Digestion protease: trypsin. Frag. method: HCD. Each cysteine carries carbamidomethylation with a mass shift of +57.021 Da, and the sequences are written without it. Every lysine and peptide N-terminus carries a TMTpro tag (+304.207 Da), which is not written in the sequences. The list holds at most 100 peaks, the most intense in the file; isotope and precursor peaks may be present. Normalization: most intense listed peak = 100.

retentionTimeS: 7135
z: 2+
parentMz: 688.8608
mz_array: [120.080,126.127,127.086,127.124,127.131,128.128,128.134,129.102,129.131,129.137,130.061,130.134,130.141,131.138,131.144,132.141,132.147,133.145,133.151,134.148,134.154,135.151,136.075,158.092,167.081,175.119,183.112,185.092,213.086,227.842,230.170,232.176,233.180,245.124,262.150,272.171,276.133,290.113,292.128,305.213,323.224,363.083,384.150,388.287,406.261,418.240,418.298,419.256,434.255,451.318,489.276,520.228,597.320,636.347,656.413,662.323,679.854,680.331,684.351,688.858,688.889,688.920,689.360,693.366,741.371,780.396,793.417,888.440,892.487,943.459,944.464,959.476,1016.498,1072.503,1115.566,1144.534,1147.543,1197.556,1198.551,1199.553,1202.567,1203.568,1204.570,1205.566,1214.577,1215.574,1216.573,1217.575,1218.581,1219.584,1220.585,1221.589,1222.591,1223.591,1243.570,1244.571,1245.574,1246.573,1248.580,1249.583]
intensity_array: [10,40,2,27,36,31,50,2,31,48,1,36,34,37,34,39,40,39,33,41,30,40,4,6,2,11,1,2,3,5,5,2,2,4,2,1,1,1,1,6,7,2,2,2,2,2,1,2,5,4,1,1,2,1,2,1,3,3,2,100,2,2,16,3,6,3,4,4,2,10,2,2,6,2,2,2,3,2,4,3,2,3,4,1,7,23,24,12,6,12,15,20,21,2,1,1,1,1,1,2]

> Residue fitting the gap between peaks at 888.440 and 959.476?
The gap comes to 71.036. The residue that fits is alanine (A), residue mass 71.037.

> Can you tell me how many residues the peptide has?
Residue count: 10.

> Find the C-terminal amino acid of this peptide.
Arginine, symbol R.

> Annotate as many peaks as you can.
175.119 -> y(1) +R, 262.150 -> y(2) +S, 418.240 -> y(4) +GV, 489.276 -> y(5) +A, 636.347 -> y(6) +F, 693.366 -> y(7) +G, 780.396 -> y(8) +S, 943.459 -> y(9) +Y, 434.255 -> b(1) +E, 597.320 -> b(2) +Y, 684.351 -> b(3) +S, 741.371 -> b(4) +G, 888.440 -> b(5) +F, 959.476 -> b(6) +A, 1016.498 -> b(7) +G, 1115.566 -> b(8) +V, 158.092 -> y(1)-NH3, 245.124 -> y(2)-NH3, 406.261 -> a(1), 679.854 -> prec-H2O++, 688.858 -> prec++, 276.133 -> int GFA, 292.128 -> int SGF, 120.080 -> F immonium, 136.075 -> Y immonium, 305.213 -> whole tag, 126.127 -> reporter ion, 127.124 -> reporter ion, 127.131 -> reporter ion, 128.128 -> reporter ion, 128.134 -> reporter ion, 129.131 -> reporter ion, 129.137 -> reporter ion, 130.134 -> reporter ion, 130.141 -> reporter ion, 131.138 -> reporter ion, 131.144 -> reporter ion, 132.141 -> reporter ion, 132.147 -> reporter ion, 133.145 -> reporter ion, 133.151 -> reporter ion, 134.148 -> reporter ion, 134.154 -> reporter ion, 135.151 -> reporter ion, 689.360 -> prec++ M+1, 944.464 -> y(9) M+1

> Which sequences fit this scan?
EYSGFAGVSR (prob. 0.99)

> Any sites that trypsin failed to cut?
It has none.